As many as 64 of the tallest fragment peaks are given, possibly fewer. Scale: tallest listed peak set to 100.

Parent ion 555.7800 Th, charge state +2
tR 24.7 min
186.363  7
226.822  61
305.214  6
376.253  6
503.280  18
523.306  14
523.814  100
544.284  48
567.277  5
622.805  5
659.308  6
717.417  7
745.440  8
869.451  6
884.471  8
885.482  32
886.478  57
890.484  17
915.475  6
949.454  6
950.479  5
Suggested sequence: [TMTpro]-M[Oxidation]DPNASR
Reliability: 90%
PTMs: a TMTpro tag on the N-terminus and oxidation on M1 | Elemental formula: C38[13C]7H76N12[15N]2O16S | Calculated monoisotopic mass: 1109.5460 Da | Precursor error: -0.5 ppm | Explained intensity: 19% | Source protein: 2-methylcitrate dehydratase (Bd2500, Q6MKA6) | Residues: 337-343 | Species: Bdellovibrio bacteriovorus
Marked peaks: 544.284: y5 | 503.280: b2-CH4SO | 305.214: cleaved tag | 659.308: y6 | 567.277: b2

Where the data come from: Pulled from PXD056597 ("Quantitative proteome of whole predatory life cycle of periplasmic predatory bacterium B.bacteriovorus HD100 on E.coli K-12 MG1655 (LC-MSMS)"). The biological material was derived from Bdellovibrio bacteriovorus HD100. Experimental condition: strain: HD100 and K-12 MG1655; material: cell pellet; genotype: wild type; medium: Ca/HEPES buffer. Digestion protease: trypsin. The peptides were measured on Orbitrap Fusion Lumos.